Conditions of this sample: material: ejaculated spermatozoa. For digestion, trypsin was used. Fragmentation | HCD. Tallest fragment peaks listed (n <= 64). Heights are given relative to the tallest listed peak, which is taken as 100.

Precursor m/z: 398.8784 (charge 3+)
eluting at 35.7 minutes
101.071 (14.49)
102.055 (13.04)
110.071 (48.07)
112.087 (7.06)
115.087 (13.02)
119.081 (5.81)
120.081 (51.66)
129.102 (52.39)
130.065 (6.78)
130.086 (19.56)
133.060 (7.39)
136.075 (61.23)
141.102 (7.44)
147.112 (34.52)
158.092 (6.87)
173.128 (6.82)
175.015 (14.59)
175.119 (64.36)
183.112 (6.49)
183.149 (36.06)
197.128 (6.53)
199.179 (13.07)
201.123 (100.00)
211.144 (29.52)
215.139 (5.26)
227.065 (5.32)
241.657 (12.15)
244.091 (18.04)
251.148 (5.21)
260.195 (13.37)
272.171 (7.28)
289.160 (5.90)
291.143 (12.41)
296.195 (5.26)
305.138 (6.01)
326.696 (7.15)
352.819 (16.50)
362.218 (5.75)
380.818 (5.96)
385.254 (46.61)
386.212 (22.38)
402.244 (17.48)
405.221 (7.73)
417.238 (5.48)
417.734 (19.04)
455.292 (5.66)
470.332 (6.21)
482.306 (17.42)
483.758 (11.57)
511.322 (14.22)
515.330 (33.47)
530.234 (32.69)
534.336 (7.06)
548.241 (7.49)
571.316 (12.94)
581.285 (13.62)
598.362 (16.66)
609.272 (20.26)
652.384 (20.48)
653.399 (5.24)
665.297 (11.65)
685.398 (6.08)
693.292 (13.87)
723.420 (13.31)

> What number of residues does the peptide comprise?
The peptide has 10 residues.

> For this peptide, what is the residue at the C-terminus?
Arginine (R)

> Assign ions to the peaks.
101.071: immonium Q; 110.071: immonium H; 112.087: immonium R-17; 158.092: y1-17; 175.119: y1; 201.123: a2; 289.160: y2; 326.696: y5(2+); 362.218: y6(2+); 402.244: y3; 417.734: y7-17(2+); 483.758: y8(2+); 515.330: y4; 652.384: y5; 723.420: y6

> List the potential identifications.
1) DLDQAHLLNR | near certain, 99%

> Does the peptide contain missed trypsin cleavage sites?
It has none.

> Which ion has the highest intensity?
That's a2 at m/z 201.123, in other words the first 2 residues (DL), charge 1+, minus CO.

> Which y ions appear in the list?
y1, y2, y3, y4, y5, y6 and y8.

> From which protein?
Adenylate kinase 8 (AK8, Q96MA6), residues 358 to 367.